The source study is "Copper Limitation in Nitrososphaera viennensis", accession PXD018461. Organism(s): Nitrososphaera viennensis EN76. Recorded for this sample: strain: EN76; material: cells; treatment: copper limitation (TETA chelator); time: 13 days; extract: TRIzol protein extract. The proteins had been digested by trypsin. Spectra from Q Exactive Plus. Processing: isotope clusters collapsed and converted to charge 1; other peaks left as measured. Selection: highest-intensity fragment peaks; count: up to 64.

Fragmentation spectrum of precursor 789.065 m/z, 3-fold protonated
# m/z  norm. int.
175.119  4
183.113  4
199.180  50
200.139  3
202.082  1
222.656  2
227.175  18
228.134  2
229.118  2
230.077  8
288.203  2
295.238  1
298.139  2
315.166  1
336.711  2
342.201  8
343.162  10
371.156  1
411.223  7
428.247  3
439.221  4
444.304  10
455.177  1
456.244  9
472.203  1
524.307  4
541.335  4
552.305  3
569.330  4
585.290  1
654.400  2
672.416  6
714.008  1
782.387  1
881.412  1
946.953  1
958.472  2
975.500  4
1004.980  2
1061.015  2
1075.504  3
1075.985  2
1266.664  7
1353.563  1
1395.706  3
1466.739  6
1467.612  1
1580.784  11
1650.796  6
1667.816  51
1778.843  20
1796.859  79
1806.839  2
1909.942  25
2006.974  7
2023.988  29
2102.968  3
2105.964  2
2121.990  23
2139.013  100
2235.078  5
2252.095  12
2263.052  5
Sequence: LLDNLESNAEYKGMDLDRLR
Conf.: 99%
Modifications: none | Molecular formula: C100H165N29O35S | Backbone bonds with an ion: 16 of 19 | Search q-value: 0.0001 | Protein's organism: Nitrososphaera viennensis | Order not fixed by the main ion series: G13-D15, L16-D17
Fragment annotation: 175.12 [y1], 199.18 [a2], 200.14 [NL-28 internal], 202.08 [SN internal], 222.66 [y3^2+], 227.18 [b2], 228.13 [NL internal], 229.12 [LD internal], 230.08 [DN internal], 288.20 [y2], 336.71 [y5^2+], 342.20 [b3], 343.16 [LDN internal], 428.25 [a4], 439.22 [b4-17], 444.30 [y3], 456.24 [b4], 472.20 [DNLE internal], 541.34 [a5], 552.31 [y9^2+], 569.33 [b5], 654.40 [y5-18], 672.42 [y5], 782.39 [y13-17^2+], 946.95 [y16-17^2+], 958.47 [y8-17], 975.50 [y8], 1266.66 [y10], 1395.71 [y11], 1466.74 [y12], 1580.78 [y13], 1650.80 [y14-17], 1667.82 [y14], 1778.84 [y15-18], 1796.86 [y15], 1909.94 [y16], 2006.97 [y17-17], 2023.99 [y17], 2121.99 [y18-17], 2139.01 [y18], 2235.08 [y19-17], 2252.10 [y19]